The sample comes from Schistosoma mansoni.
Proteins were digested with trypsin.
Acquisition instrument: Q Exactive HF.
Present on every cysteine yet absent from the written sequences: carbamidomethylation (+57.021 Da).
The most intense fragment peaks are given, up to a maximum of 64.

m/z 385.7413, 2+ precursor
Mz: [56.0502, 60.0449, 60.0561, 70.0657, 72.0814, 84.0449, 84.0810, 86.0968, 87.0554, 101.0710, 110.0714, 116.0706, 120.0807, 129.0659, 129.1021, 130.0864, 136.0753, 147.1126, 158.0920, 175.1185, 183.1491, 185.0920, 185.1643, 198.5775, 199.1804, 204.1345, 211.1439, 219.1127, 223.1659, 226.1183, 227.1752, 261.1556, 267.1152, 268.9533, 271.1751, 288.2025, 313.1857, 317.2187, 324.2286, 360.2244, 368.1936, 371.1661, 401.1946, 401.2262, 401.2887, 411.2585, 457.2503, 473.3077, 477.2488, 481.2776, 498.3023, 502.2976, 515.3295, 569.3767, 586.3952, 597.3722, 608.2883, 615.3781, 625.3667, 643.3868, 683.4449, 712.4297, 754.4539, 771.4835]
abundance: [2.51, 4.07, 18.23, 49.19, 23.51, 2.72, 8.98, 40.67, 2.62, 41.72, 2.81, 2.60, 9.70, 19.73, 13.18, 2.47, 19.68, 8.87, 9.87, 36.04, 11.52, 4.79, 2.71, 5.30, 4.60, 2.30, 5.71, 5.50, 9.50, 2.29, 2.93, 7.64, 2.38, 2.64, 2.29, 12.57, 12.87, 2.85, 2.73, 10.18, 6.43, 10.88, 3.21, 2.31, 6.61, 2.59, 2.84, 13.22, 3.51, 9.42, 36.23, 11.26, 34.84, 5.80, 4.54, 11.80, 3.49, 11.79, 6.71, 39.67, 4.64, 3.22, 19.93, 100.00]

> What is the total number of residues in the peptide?
7 residues long.

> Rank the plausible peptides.
SPLLVNK (very strong)

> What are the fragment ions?
70.0657 immonium P, 86.0968 immonium L/I, 72.0814 immonium V, 473.3077 y4, 129.1021 y1-H2O, 360.2244 y3, 84.0810 immonium K-NH3, 147.1126 y1, 261.1556 y2, 185.0920 b2, 683.4449 y6, 586.3952 y5, 60.0449 a1, 324.2286 int(PLL), 87.0554 immonium N, 411.2585 b4, 130.0864 y1-NH3
Probably mixed in: GAGANILR (2+, m/z 386.23): 129.0659 b2, 175.1185 y1, 288.2025 y2, 371.1661 b5, 401.2887 y3, 515.3295 y4, 643.3868 y6